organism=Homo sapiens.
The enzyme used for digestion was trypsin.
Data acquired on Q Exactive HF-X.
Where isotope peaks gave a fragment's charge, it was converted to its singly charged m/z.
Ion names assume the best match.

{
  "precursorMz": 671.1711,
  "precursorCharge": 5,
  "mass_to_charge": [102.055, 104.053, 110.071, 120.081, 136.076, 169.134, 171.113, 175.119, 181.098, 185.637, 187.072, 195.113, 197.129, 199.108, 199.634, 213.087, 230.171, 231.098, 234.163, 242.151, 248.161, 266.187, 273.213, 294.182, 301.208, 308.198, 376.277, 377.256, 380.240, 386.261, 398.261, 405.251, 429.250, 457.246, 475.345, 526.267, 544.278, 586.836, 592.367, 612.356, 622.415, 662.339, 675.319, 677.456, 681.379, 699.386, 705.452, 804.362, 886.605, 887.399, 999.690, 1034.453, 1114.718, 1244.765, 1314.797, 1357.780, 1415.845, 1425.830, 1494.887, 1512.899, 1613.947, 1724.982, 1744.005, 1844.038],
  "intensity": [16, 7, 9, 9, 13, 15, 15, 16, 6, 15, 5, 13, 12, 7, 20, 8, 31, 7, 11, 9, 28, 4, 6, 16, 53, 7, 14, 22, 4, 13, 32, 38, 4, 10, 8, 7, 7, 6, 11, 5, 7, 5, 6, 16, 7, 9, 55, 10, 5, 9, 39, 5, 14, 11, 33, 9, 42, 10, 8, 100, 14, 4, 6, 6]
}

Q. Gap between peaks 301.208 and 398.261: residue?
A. Subtraction gives 97.053, which matches the residue mass of proline (P) (97.053).

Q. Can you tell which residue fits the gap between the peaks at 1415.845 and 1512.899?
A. The observed gap, 97.054, agrees with the residue mass of proline (P), 97.053.

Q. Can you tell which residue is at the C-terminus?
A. Arginine, written R.

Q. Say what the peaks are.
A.
m/z 175.12: y1 +R
m/z 886.61: y5
m/z 999.69: y6 +I
m/z 1114.72: y7 +D
m/z 1314.80: y9 +AE
m/z 1415.85: y10 +T
m/z 1512.90: y11 +P
m/z 1613.95: y12 +T
m/z 1844.04: y14 +TE
m/z 301.21: b1 +(+229.16)-A
m/z 398.26: b2 +P
m/z 592.37: b4 +PP
m/z 705.45: b5 +L
m/z 1494.89: y11-H2O
m/z 1724.98: y13-H2O
m/z 273.21: a1
m/z 677.46: a5
m/z 169.13: internal-PV-CO
m/z 171.11: internal-TP-CO
m/z 181.10: internal-TP-H2O
m/z 195.11: internal-PP
m/z 197.13: internal-PV
m/z 199.11: internal-TP
m/z 213.09: internal-ET-H2O
m/z 231.10: internal-ET
m/z 242.15: internal-IQ
m/z 294.18: internal-PPV
m/z 308.20: internal-PPL
m/z 405.25: internal-PPPL
m/z 457.25: internal-PPVY
m/z 544.28: internal-PPVYS
m/z 675.32: internal-PPVYSM
m/z 102.06: imm E
m/z 104.05: imm M
m/z 136.08: imm Y
m/z 230.17: cleaved tag

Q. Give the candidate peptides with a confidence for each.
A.
#1 (+229.16)-APPPLPPVYSMETETPTAEDIQLLK(+229.16)R: 99%

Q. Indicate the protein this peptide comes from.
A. Serine/threonine-protein phosphatase 2A 56 kDa regulatory subunit delta isoform (PPP2R5D, Q14738), residues 524 to 549.

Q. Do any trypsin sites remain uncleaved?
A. The number of missed sites is 1: after K25.

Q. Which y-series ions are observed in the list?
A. y1, y5, y6, y7, y9, y10, y11, y12 and y14.